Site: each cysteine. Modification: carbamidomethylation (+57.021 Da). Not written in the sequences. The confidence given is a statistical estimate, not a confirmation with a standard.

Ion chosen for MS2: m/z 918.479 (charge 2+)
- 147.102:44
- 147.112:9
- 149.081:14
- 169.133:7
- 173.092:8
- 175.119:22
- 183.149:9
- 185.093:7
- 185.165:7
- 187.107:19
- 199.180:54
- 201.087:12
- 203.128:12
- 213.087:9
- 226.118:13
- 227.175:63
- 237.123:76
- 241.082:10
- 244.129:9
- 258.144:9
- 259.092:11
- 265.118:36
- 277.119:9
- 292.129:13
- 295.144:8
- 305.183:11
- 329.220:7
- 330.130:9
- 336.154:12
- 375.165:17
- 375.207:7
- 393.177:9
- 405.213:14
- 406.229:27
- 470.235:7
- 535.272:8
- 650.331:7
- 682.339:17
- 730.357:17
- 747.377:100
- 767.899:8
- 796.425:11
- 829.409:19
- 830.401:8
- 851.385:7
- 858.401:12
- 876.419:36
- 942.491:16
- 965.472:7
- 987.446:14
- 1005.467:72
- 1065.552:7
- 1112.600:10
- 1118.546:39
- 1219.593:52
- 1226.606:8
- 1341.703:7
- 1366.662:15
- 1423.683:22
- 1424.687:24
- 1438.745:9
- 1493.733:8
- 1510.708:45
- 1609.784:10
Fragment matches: 173.092 [AE-CO internal] | 175.119 [y1] | 187.107 [VS internal] | 199.180 [a2] | 201.087 [AE internal] | 226.118 [PAG internal] | 227.175 [b2] | 241.082 [EE-H2O internal] | 244.129 [VSG internal] | 259.092 [EE internal] | 292.129 [SGF internal] | 393.177 [SGFT internal] | 650.331 [y6] | 730.357 [y7-NH3] | 747.377 [y7] | 858.401 [y8-H2O] | 876.419 [y8] | 987.446 [y9-H2O] | 1005.467 [y9] | 1118.546 [y10] | 1219.593 [y11] | 1366.662 [y12] | 1423.683 [y13] | 1424.687 [y13 isotope] | 1510.708 [y14] | 1609.784 [y15]
Best hit: LLVSGFTIEEPAGFAER (confidence 99%)
Modified residues: none; Elemental formula: C84H130N20O26; Theoretical neutral mass: 1834.9465 Da; Intensity explained: 58%; Bond coverage: 11 of 16; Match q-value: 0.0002; Source protein: Heat shock protein 90 (MMYC01_207924, A0A175VT02); Organism: Madurella mycetomatis; Peptide ends: one end was not made by the enzyme; Residues the ladder does not order: A12-E16

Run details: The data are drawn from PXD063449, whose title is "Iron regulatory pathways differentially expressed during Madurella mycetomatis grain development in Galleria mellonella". Source organism: Madurella mycetomatis. Madurella mycetomatis grain formation was studied in a Galleria mellonella larval infection model by transcriptomics. The sample: strain: MM55; material: mycelia; treatment: iron limitation; time: 7 days; medium: iron-deplete yeast nitrogen base with glucose and glutamine, pH 6.5; extract: SDS lysate, FASP tryptic digest. Protein cleavage by trypsin. Precursors were fragmented using HCD; instrument: Q Exactive.